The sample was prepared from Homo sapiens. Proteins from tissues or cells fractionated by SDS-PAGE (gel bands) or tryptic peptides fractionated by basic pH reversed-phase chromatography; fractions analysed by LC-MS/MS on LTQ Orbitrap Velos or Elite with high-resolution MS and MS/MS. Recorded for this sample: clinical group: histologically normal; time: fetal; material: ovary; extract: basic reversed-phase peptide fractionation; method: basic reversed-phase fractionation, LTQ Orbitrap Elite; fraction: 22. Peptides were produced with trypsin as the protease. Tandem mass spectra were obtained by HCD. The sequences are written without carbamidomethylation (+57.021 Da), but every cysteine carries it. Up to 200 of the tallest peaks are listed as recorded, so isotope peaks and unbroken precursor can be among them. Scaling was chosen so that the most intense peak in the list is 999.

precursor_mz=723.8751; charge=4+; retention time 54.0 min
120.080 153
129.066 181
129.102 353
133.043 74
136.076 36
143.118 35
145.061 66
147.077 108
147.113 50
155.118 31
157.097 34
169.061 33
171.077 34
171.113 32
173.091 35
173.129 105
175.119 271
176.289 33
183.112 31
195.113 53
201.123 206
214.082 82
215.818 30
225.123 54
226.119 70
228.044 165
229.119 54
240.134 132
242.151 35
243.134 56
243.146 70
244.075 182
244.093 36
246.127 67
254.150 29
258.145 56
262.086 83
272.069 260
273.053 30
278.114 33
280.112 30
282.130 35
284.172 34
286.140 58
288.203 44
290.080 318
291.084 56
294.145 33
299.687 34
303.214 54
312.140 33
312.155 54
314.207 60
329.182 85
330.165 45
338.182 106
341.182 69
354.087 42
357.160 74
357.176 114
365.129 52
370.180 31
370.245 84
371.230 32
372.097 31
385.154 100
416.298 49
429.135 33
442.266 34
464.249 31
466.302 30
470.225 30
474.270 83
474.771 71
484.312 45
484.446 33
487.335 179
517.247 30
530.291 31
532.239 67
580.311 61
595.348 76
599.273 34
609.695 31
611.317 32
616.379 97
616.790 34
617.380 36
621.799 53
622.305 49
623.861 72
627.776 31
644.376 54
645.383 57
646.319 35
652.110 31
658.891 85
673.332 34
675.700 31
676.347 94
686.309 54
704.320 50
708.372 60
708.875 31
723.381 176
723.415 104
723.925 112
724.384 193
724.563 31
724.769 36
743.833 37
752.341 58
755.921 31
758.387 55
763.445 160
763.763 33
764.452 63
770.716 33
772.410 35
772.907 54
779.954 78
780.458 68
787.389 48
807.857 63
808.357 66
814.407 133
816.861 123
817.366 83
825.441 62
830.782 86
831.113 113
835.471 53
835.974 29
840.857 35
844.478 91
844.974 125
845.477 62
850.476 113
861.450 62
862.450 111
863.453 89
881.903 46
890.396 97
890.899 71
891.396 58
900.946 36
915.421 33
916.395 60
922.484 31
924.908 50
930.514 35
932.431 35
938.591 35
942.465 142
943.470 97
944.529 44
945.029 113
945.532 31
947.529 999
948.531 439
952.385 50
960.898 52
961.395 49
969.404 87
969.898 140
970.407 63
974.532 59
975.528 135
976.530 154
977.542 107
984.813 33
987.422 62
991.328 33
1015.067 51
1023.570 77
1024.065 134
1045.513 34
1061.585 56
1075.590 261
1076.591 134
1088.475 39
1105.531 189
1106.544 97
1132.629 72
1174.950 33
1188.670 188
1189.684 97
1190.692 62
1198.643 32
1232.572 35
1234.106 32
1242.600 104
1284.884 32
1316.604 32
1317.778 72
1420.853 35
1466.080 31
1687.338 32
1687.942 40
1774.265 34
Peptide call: ECISDNKSATVELEKLQPSFEALKR, 99%
Formula: C124H206N34O43S; Calculated mass: 2891.4699 Da; Bond coverage: 17 of 24; Stretches of unproven order: E1-C2, S4-K7, S8-A9, T10-V11, L13-E14
Assignments: immonium F = 120.080 | immonium C(cam) = 133.043 | y1 = 175.119 | a2 = 262.086 | b2-H2O = 272.069 | b2 = 290.080 | b2 isotope = 291.084 | y5-H2O++ = 299.687 | y2 = 303.214 | TVE-H2O internal = 312.155 | TVE internal = 330.165 | KLQ internal = 370.245 | LEK internal = 371.230 | b3-H2O = 385.154 | y3 = 416.298 | EALK internal = 442.266 | y8++ = 474.270 | y8++ isotope = 474.771 | LEKL internal = 484.312 | y4 = 487.335 | PSFEA internal = 532.239 | y5 = 616.379 | y5 isotope = 617.380 | y11++ = 658.891 | y6 = 763.445 | y6 isotope = 764.452 | y13++ = 779.954 | y13++ isotope = 780.458 | y22+++ = 830.782 | y22+++ isotope = 831.113 | y14-H2O++ = 835.471 | y14-H2O++ isotope = 835.974 | y14++ = 844.478 | y14++ isotope = 844.974 | y14++ 2nd isotope = 845.477 | y7 = 850.476 | b16-NH3++ = 900.946 | b8-H2O = 916.395 | y8-NH3 = 930.514 | y16++ = 944.529 | y8 = 947.529 | y8 isotope = 948.531 | b9-H2O = 987.422 | y18-NH3++ = 1015.067 | y18++ = 1023.570 | y18++ isotope = 1024.065 | y9 = 1075.590 | y9 isotope = 1076.591 | b10-H2O = 1088.475 | y10 = 1188.670 | y14 = 1687.942